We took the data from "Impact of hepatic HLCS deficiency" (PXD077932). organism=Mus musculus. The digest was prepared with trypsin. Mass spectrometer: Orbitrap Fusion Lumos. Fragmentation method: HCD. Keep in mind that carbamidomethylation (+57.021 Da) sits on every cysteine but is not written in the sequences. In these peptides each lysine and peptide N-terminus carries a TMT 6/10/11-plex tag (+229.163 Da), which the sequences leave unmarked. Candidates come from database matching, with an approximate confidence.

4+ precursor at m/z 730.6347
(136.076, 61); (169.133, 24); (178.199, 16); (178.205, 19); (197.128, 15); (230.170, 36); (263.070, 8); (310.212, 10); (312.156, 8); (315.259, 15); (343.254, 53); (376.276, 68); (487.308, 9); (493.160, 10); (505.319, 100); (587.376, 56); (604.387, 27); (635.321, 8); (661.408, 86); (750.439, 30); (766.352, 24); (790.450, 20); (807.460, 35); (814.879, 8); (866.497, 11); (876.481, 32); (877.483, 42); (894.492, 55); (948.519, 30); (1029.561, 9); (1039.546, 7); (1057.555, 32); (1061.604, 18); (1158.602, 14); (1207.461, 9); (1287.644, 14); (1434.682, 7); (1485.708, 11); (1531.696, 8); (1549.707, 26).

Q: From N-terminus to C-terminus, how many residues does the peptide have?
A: 22 residues.

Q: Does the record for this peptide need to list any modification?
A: Yes, this peptide has oxidation on M10.

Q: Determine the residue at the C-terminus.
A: That is lysine (K).

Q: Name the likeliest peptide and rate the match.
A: IPFYGSYTEM(+15.99)DPVIIASEGVEK
P(correct): 0.99

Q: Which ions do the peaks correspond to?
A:
376.276	y1 +K
505.319	y2 +E
604.387	y3 +V
661.408	y4 +G
790.450	y5 +E
877.483	y6 +S
948.519	y7 +A
1061.604	y8 +I
343.254	b1 +I
587.376	b3 +PF
750.439	b4 +Y
807.460	b5 +G
894.492	b6 +S
1057.555	b7 +Y
1158.602	b8 +T
1287.644	b9 +E
1434.682	b10 +M(+15.99)
1549.707	b11 +D
487.308	y2-H2O
876.481	b6-H2O
1039.546	b7-H2O
1485.708	b11-CH4SO
1531.696	b11-H2O
315.259	a1
866.497	a6
1029.561	a7
169.133	PV-CO internal
197.128	PV internal
263.070	M(+15.99)D internal
310.212	PVI internal
312.156	DPV internal
493.160	TEM(+15.99)D internal
136.076	imm. Y
230.170	whole tag

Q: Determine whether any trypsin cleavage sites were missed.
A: Missed cleavages: none.

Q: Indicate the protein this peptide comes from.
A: Signal recognition particle subunit SRP54 (Srp54, P14576), residues 157 to 178; it is shared, with other genes numbering 1.